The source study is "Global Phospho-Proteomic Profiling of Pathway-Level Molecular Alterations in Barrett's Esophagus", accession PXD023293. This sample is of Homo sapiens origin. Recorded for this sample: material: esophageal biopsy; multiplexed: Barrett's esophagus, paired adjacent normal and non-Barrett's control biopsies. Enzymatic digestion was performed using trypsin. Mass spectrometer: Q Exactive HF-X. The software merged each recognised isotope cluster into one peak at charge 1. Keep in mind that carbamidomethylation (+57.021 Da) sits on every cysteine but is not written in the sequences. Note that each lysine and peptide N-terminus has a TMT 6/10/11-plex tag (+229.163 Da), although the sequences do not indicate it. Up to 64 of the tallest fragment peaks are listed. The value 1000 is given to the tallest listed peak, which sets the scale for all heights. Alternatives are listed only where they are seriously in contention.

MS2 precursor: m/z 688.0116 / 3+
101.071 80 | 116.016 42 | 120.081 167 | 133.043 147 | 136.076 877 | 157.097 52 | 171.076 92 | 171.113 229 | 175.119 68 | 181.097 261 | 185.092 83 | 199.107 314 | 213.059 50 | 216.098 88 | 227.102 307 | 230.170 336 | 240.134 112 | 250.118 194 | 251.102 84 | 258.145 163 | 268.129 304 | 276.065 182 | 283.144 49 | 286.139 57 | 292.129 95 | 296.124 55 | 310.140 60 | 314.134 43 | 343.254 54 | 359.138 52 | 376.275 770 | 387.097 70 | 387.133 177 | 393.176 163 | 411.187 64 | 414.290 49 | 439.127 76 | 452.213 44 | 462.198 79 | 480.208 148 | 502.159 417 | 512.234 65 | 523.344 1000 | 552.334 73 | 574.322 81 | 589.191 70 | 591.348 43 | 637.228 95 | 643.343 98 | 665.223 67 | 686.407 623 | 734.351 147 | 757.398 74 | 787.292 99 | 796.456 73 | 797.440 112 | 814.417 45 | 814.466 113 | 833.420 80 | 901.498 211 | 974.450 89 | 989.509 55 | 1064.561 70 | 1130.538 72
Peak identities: 133.043 imm. C(cam); 175.119 y1; 230.170 cleaved tag; 343.254 b1; 414.290 b2; 574.322 b3; 734.351 b4; 757.398 y6; 814.417 y7; 833.420 b5; 974.450 y8; 989.509 b7; 1130.538 y10
Top candidate: LACCVVGVCGPGLWER
Certainty: strong, 90%
Runners-up: nothing close
Modified residues: only the fixed ones | Theoretical neutral mass: 2061.0161 Da | Mass error: -1.5 ppm | Explained intensity: 13% | Backbone bonds with an ion: 11 of 15 | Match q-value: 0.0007 | Protein: Extracellular superoxide dismutase [Cu-Zn] (SOD3, P08294) | Position in protein: 205-220 | Species: Homo sapiens | Measured neutral mass: 2061.013 Da | Residues whose order the peaks leave open: P11-E15